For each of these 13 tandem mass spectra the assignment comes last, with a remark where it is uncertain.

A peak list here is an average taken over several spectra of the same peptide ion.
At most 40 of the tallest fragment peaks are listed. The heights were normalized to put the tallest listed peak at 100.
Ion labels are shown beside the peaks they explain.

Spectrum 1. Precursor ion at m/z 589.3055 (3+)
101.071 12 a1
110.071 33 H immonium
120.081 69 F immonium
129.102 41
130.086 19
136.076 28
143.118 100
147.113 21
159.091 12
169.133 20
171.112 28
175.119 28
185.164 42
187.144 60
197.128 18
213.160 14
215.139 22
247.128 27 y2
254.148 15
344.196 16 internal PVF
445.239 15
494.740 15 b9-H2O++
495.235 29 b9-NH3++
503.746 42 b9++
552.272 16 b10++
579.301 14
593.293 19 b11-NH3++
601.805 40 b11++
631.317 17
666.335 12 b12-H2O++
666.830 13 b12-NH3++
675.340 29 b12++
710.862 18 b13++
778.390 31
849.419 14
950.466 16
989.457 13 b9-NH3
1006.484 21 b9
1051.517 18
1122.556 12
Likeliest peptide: QAFHSAHVQPVFAVLD
Probability: 0.90
Close rivals: none
Monoisotopic mass: 1764.8948 Da

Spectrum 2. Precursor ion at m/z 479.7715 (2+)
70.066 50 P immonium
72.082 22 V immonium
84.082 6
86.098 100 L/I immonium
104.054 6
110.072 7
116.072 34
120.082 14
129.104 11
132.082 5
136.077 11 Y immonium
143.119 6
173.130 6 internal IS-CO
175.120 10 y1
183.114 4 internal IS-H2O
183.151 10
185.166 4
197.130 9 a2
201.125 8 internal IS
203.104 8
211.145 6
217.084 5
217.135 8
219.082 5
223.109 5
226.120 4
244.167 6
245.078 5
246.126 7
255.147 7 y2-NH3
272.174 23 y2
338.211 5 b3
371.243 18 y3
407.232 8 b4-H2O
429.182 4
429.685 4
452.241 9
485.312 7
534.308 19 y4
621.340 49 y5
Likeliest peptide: Q[-17.0265]IISYVPR
Probability: 0.99
Close rivals: none
Monoisotopic mass: 957.5284 Da

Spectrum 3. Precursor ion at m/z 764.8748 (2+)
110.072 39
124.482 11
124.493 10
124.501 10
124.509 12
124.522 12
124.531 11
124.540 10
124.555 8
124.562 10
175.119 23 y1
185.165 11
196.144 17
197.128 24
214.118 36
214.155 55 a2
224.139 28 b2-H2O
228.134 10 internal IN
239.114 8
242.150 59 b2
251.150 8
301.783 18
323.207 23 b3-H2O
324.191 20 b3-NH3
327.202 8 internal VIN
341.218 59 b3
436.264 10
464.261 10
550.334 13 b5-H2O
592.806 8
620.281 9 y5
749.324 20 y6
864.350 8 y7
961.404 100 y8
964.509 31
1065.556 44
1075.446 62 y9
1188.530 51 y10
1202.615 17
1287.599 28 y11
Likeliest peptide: QLVINPDENEMAR
Probability: 0.99
Close rivals: none
Monoisotopic mass: 1527.7351 Da

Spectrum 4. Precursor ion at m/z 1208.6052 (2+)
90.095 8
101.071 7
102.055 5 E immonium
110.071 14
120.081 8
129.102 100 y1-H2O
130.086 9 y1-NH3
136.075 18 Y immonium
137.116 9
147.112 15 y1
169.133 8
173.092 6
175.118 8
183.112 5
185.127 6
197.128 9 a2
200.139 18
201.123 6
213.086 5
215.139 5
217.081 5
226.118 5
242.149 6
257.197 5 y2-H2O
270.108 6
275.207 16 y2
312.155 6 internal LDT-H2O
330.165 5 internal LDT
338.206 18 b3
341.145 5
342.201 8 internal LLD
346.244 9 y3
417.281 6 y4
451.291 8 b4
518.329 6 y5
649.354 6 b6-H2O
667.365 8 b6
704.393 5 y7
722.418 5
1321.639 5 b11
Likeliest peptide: Q[-17.0265]ILLDTYYGRDYVEGETAAKK
Probability: 0.99
Close rivals: none
Monoisotopic mass: 2415.1958 Da

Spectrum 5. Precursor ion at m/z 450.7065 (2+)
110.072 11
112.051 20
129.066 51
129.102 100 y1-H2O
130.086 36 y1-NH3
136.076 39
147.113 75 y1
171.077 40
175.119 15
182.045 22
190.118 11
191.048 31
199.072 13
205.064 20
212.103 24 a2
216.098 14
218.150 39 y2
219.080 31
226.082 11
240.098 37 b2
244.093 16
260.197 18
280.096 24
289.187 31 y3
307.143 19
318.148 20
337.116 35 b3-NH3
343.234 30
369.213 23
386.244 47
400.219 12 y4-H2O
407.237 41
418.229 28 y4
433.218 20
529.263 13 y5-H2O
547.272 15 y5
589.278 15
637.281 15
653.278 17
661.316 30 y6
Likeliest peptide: Q[-17.0265]QNEEAAK
Probability: 0.99
Close rivals: none
Monoisotopic mass: 899.3985 Da

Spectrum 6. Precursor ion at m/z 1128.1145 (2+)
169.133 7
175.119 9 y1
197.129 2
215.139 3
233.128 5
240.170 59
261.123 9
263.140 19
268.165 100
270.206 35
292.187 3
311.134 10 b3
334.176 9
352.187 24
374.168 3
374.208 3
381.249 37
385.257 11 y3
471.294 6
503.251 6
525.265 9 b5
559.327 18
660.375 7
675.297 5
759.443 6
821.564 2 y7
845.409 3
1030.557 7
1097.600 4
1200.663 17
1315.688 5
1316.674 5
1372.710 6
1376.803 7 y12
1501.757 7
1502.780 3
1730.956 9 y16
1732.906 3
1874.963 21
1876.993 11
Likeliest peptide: Q[-17.0265]AQLTPGEAPVC[+57.0215]AQPLLIPLR
Probability: 0.90
Close rivals: none
Monoisotopic mass: 2254.2144 Da

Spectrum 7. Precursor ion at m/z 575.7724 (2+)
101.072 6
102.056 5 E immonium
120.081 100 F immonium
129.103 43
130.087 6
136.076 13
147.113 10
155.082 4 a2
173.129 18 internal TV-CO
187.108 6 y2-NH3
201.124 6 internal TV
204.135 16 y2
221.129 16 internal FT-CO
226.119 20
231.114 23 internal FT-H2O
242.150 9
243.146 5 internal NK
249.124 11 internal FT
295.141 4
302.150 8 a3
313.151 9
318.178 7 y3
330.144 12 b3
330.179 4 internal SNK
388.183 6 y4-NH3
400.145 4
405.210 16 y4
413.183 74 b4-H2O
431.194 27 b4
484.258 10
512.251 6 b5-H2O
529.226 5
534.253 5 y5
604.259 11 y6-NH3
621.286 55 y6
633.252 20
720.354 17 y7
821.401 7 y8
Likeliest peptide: Q[-17.0265]AFTVSESNKG
Probability: 0.99
Close rivals: none
Monoisotopic mass: 1149.5302 Da

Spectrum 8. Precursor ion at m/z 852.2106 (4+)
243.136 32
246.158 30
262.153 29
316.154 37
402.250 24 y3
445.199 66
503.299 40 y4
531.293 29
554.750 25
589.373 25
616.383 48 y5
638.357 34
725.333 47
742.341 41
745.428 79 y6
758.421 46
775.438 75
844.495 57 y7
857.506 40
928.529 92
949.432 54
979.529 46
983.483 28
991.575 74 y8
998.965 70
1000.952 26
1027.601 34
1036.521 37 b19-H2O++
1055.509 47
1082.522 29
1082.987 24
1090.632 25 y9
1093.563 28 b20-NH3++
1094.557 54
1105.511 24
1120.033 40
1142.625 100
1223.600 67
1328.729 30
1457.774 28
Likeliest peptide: QGFIQGYTALLNPHYLDASLLVFVEITLNR
Probability: 0.60
Close rivals: none

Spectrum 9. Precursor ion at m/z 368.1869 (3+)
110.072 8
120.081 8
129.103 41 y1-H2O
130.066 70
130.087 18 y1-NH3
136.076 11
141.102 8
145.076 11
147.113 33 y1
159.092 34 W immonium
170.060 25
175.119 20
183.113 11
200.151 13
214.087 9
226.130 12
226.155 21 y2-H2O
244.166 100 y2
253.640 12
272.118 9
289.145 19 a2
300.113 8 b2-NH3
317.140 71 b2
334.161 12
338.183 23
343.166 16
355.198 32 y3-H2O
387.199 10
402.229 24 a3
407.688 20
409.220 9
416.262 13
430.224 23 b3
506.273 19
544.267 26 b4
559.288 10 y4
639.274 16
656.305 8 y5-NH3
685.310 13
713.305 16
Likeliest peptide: RC[+57.0215]LNWEPK
Probability: 0.99
Close rivals: none
Monoisotopic mass: 1101.5389 Da

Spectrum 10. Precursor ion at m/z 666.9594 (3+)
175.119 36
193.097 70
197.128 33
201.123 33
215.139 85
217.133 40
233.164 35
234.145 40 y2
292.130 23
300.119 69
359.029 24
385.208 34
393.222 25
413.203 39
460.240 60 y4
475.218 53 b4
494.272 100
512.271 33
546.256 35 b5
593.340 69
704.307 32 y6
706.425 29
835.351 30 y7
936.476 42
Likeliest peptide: Q[-17.0265]TVYAFLGDGEMDEPESK
Probability: 0.90
Close rivals: none
Monoisotopic mass: 1997.8564 Da

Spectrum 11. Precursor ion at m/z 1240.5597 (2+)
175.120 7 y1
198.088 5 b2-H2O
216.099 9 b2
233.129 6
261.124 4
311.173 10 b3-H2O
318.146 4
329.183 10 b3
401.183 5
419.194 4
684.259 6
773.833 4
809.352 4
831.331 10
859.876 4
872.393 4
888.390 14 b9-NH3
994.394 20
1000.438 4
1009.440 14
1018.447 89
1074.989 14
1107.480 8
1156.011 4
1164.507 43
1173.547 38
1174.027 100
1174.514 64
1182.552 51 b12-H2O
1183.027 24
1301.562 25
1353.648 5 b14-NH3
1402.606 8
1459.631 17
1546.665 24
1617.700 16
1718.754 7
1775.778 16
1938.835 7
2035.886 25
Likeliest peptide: QSLPYGTASGTHGLYFC[+57.0215]AYC[+57.0215]AR
Probability: 0.60
Close rivals: none

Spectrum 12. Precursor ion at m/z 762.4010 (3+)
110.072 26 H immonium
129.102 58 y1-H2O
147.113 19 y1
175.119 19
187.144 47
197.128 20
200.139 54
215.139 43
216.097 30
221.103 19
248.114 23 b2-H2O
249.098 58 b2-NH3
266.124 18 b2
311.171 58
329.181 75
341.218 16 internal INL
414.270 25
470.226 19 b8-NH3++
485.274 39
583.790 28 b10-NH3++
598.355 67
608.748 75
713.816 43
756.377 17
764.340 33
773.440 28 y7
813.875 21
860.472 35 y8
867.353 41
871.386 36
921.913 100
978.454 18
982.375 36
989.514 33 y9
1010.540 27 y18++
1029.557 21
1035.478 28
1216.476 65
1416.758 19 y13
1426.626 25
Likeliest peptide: QHPQQHISINLESPVLTSEK
Probability: 0.90
Close rivals: none
Monoisotopic mass: 2284.1812 Da

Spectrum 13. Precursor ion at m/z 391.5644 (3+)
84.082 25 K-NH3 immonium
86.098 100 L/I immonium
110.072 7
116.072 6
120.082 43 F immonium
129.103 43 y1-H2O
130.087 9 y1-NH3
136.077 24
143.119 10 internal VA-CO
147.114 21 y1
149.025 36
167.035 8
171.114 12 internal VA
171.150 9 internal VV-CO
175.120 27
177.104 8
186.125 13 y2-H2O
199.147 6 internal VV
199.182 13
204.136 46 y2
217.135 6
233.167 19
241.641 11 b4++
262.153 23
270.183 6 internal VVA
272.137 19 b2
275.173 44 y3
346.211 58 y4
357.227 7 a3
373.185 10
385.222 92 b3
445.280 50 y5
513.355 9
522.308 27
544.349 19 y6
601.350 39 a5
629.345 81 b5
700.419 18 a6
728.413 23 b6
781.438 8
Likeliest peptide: RDLPFVVAAGK
Probability: 0.99
Close rivals: none
Monoisotopic mass: 1171.6713 Da

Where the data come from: Sample source (organism): Escherichia coli. For these spectra the fragmentation method was HCD.